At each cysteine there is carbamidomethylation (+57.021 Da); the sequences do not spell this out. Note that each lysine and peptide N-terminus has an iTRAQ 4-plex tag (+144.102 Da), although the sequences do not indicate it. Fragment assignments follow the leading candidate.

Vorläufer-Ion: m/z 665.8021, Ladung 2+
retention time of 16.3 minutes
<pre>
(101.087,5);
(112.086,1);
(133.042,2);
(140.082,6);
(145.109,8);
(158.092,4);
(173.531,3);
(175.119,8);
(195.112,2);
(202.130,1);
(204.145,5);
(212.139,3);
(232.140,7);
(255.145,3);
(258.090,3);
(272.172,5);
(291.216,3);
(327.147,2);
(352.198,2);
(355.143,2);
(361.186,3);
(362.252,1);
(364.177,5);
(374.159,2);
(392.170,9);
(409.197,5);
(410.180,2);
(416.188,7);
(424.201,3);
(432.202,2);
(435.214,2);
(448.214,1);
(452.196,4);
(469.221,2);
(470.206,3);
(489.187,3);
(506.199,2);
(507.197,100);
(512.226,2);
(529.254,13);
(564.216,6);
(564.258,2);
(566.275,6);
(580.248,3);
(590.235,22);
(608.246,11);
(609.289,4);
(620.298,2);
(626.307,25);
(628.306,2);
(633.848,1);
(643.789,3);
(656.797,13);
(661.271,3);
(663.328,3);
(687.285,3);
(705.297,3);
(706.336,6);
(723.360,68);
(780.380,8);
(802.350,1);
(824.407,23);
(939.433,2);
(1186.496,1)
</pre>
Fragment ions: [(507.197, "b3"), (723.360, "y6"), (626.307, "y5"), (824.407, "y7"), (590.235, "b4-H2O"), (656.797, "prec-H2O++"), (529.254, "y4"), (608.246, "b4"), (392.170, "b2"), (145.109, "whole tag"), (175.119, "y1"), (232.140, "b1"), (706.336, "y6-NH3"), (272.172, "y2"), (204.145, "a1"), (364.177, "a2"), (158.092, "y1-NH3"), (452.196, "int(PPPC)"), (255.145, "y2-NH3"), (489.187, "b3-H2O"), (258.090, "int(PC)"), (580.248, "a4"), (705.297, "b5"), (687.285, "b5-H2O"), (195.112, "int(PP)"), (374.159, "b2-H2O"), (939.433, "y8"), (133.042, "imm C(cam)"), (355.143, "int(PPC)"), (512.226, "y4-NH3"), (432.202, "y3"), (112.086, "imm R-NH3"), (802.350, "b6")]
ID: SCDTPPPCPR
ID confidence: confident, 99%
Elemental formula: C51[13C]3H87N16[15N]O18S2; Monoisotopic mass: 1329.5927 Da; Error: -2.3 ppm; Share of listed intensity explained: 79%; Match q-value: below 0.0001; From protein: Immunoglobulin heavy constant gamma 3 (IGHG3, P01860); Protein's organism: Homo sapiens

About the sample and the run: Organism(s): Homo sapiens. Proteolysis: trypsin. Acquisition: HCD on LTQ Orbitrap.